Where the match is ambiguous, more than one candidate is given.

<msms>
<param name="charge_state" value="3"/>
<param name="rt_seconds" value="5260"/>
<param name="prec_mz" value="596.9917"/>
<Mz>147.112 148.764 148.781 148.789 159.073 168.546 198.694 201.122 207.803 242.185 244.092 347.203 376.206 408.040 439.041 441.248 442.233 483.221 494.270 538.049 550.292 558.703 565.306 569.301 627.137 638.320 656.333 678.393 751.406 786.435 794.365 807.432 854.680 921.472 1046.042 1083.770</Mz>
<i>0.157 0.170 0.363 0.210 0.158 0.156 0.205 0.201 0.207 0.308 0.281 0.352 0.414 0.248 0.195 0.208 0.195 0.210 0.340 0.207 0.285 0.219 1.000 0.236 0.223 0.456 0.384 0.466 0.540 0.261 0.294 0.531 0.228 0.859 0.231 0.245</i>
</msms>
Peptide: (cam)-VIGNQSLVNELAFTAR
Confidence in the match: more likely than not
Alternatives: -
Precursor neutral mass: 1787.953 Da
Marked peaks: 201.12 [internal SL] | 242.19 [a2] | 244.09 [internal NE] | 347.20 [y3] | 441.25 [b4] | 494.27 [y4] | 565.31 [y5] | 569.30 [b5] | 638.32 [b6-18] | 656.33 [b6] | 678.39 [y6] | 751.41 [b7-18] | 807.43 [y7] | 921.47 [y8]

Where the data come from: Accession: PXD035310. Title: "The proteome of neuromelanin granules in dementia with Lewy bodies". Source species: Homo sapiens. Cleaved with trypsin. Recorded with HCD fragmentation (instrument: Orbitrap Fusion Lumos).